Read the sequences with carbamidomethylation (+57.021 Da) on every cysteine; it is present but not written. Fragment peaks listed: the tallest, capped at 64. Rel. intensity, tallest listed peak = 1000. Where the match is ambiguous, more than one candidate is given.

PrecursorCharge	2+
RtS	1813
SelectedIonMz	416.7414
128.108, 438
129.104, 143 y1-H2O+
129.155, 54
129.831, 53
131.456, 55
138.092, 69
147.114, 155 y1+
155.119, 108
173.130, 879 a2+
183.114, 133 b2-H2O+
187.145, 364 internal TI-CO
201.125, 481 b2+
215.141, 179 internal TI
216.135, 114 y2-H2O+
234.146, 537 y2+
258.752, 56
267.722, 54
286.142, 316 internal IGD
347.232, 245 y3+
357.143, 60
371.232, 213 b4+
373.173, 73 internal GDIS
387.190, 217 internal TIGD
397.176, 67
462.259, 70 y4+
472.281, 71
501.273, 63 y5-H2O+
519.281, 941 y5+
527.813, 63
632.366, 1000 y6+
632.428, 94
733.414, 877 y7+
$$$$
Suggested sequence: VTIGDISK - 0.99
Mods: none
Formula: C36H65N9O13
Intensity explained: 85%
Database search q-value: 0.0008
From protein: von Willebrand factor A domain-containing protein 8 (LOC113501696, A0A7E5WDE9)
Residues: 39-46
Neutral mass: 831.468 Da
Order taken from the database: none

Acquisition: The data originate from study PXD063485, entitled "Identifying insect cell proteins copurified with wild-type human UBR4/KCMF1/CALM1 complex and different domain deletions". The sample was sourced from Trichoplusia ni. Sample details: strain: High Five cells; material: purified recombinant human UBR4/KCMF1/CALM1 complex with copurified insect proteins; extract: HisTrap affinity and size-exclusion purification. The proteins had been digested by trypsin. Spectra from Orbitrap Exploris 480, fragmentation method HCD.